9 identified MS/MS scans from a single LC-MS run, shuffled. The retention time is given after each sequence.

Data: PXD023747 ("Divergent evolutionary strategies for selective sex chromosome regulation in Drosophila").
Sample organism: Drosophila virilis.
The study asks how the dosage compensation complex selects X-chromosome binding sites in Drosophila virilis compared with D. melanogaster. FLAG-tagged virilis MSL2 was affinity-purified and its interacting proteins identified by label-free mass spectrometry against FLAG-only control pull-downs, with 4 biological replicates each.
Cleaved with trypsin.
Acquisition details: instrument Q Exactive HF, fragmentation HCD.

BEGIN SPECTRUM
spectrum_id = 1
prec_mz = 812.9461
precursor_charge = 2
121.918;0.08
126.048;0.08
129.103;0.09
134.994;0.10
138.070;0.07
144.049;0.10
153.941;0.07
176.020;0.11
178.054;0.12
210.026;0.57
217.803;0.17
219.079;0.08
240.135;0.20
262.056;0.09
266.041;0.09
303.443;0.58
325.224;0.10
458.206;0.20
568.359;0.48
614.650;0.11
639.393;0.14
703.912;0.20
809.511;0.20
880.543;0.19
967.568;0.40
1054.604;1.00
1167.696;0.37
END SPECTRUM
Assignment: MSPAAISSAGIAPPAKR 0.99
Peak labels:
y11: 1054.604
y5: 568.359
y10: 967.568
y12: 1167.696
y8: 809.511
b5: 458.206
y15^2: 703.912
internal-PAA: 240.135
y9: 880.543
y6: 639.393
b2: 219.079
Retention time: 51.8 min

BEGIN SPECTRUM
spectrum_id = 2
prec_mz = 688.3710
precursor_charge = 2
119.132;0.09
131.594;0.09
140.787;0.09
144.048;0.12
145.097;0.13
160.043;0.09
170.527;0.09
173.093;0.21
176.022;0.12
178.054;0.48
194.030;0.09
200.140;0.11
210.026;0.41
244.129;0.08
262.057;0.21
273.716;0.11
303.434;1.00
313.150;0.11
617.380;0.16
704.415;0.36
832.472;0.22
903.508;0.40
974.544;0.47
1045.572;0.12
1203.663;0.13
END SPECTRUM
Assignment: TAASAAAQSPVVFR 0.99
Peak labels:
y9: 974.544
y8: 903.508
y6: 704.415
y7: 832.472
b2: 173.093
y5: 617.380
a2: 145.097
y12: 1203.663
y10: 1045.572
b4-H2O: 313.150
b3: 244.129
Retention time: 52.3 min

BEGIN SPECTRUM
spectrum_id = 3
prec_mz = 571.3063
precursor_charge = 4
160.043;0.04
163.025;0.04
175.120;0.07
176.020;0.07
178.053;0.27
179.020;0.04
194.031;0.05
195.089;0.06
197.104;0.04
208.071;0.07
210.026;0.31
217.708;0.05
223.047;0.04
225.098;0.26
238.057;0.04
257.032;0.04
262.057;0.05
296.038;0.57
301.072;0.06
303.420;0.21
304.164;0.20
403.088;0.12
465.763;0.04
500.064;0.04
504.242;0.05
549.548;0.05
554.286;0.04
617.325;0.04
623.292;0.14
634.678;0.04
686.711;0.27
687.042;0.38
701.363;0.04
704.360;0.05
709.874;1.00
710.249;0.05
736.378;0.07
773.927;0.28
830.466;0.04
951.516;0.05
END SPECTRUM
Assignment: SHGVNQLKPYRGLQSIAEER 0.99
Peak labels:
y12^2: 709.874
y18^3 iso1: 687.042
y13^2: 773.927
y18^3: 686.711
b2: 225.098
y2: 304.164
b6: 623.292
y1: 175.120
b7: 736.378
internal-HG: 195.089
y16^2: 951.516
y4: 504.242
y19^4: 549.548
y6: 704.360
y14^2: 830.466
b10-NH3^2: 554.286
y12-NH3^2: 701.363
a2: 197.104
y16^3: 634.678
y5: 617.325
Retention time: 51.4 min

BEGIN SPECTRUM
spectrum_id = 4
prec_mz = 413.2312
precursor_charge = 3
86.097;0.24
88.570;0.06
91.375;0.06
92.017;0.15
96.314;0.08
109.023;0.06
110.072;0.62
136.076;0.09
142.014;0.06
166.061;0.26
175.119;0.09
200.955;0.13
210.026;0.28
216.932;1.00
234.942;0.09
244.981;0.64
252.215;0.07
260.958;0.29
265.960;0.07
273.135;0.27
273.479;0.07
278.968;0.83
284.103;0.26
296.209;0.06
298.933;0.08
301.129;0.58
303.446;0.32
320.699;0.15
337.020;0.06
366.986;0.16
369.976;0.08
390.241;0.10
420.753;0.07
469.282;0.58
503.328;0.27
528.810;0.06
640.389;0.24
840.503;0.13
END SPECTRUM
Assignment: YHPSLHLSKR 0.99
Peak labels:
immonium H: 110.072
b2: 301.129
y8^2: 469.282
a2: 273.135
y4: 503.328
y5: 640.389
immonium L/I: 86.097
y5^2: 320.699
y7: 840.503
y3: 390.241
immonium Y: 136.076
y1: 175.119
y7^2: 420.753
y9-H2O^2: 528.810
Retention time: 41.3 min

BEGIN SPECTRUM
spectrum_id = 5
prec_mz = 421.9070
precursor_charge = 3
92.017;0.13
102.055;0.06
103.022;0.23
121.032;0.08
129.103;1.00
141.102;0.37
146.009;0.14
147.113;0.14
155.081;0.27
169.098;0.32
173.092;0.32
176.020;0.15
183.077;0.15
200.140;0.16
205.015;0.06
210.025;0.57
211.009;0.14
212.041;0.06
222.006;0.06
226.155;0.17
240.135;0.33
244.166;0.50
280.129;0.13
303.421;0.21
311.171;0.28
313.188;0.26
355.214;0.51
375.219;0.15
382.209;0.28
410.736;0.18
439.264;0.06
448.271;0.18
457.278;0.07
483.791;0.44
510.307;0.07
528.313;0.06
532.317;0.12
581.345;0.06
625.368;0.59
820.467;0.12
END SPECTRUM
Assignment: EAPAAAKPAAAAPK 0.99
Peak labels:
y1-H2O: 129.103
y7: 625.368
y12^3: 355.214
y2: 244.166
y11^2: 483.791
internal-APA: 240.135
a2: 173.092
b7-H2O^2: 311.171
internal-PAAAA: 382.209
y7^2: 313.188
y10^2: 448.271
y2-H2O: 226.155
b2-H2O: 183.077
y1: 147.113
b3-H2O: 280.129
y12^2: 532.317
y5: 457.278
a1: 102.055
y6: 528.313
internal-PAAAK: 439.264
Retention time: 38.9 min

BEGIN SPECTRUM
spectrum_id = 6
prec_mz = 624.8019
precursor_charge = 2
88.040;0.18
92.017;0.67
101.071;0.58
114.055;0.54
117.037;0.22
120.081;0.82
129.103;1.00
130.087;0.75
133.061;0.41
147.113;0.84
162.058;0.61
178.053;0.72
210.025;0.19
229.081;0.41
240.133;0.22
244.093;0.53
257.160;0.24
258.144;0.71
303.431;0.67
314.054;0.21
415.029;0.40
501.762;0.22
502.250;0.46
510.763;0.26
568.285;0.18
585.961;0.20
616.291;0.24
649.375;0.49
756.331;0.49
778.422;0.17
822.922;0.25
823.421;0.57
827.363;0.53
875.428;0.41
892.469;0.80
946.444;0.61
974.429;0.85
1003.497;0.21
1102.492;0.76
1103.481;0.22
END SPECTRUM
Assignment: [+42.0106]-ADQNERAFQK 0.99
Peak labels:
y1-H2O: 129.103
b8: 974.429
y1: 147.113
immonium F: 120.081
y7: 892.469
b9: 1102.492
y1-NH3: 130.087
y2-NH3: 258.144
a8: 946.444
immonium Q: 101.071
b1: 114.055
b7: 827.363
internal-DQ: 244.093
b6: 756.331
y5: 649.375
y8-NH3^2: 502.250
b2: 229.081
y7-NH3: 875.428
y8^2: 510.763
y2-H2O: 257.160
precursor-NH3^2: 616.291
y8-H2O^2: 501.762
y8-NH3: 1003.497
immonium D: 88.040
y9^2: 568.285
y6: 778.422
Retention time: 43.0 min

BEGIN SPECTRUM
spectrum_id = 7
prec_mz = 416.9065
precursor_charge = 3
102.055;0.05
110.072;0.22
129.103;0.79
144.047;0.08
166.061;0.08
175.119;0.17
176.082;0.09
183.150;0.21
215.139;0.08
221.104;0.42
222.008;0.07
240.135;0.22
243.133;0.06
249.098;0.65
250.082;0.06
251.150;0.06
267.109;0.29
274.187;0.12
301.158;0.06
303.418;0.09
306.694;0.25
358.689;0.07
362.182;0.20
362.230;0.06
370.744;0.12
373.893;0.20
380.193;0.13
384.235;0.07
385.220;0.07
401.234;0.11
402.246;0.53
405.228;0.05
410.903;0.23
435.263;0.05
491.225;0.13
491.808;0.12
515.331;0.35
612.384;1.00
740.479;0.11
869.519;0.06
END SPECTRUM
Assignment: EHLEKPIQVR 0.99
Peak labels:
y5: 612.384
b2-H2O: 249.098
y3: 402.246
y4: 515.331
b2: 267.109
y5^2: 306.694
precursor-H2O^3: 410.903
immonium H: 110.072
b3-H2O: 362.182
y9^3: 373.893
y1: 175.119
b4-H2O: 491.225
b3: 380.193
y6^2: 370.744
y2: 274.187
y8^2: 491.808
y6: 740.479
internal-LE-CO: 215.139
b6-H2O^2: 358.689
y3-NH3: 385.220
y3-H2O: 384.235
y7: 869.519
internal-LE: 243.133
internal-HL: 251.150
y6-NH3^2: 362.230
y7^2: 435.263
a1: 102.055
Retention time: 42.5 min

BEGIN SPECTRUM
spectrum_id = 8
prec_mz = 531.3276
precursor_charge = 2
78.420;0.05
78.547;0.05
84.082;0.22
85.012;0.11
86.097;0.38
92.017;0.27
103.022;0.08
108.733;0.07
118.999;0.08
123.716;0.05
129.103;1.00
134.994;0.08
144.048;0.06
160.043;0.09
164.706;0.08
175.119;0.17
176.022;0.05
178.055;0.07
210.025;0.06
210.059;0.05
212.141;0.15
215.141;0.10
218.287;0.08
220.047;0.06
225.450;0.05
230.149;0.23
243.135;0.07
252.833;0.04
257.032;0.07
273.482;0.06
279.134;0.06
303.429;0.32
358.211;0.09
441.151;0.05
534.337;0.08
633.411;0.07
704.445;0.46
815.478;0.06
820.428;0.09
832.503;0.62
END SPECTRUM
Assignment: TKQAVVFLR 0.99
Peak labels:
y7: 832.503
y6: 704.445
immonium L/I: 86.097
b2: 230.149
immonium K-NH3: 84.082
y1: 175.119
b2-H2O: 212.141
b3: 358.211
y4: 534.337
y5: 633.411
y7-NH3: 815.478
Retention time: 49.2 min

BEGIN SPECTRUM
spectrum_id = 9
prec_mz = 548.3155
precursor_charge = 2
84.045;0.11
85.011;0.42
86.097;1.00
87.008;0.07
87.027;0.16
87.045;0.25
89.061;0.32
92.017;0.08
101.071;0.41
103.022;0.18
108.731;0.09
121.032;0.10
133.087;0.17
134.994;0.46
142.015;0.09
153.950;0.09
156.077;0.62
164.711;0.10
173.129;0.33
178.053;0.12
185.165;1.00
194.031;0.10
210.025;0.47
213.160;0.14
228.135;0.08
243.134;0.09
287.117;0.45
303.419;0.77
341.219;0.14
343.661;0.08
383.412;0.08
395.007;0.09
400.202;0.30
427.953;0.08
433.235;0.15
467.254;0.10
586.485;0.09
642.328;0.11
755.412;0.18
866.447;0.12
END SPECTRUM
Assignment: LVQLEILMH 0.99
Peak labels:
immonium L/I: 86.097
a2: 185.165
y1: 156.077
y2: 287.117
immonium Q: 101.071
y3: 400.202
y6: 755.412
y7-H2O^2: 433.235
b2: 213.160
b3: 341.219
y7-NH3: 866.447
immonium E-H2O: 84.045
y5: 642.328
internal-LE: 243.134
internal-VQ: 228.135
Retention time: 65.0 min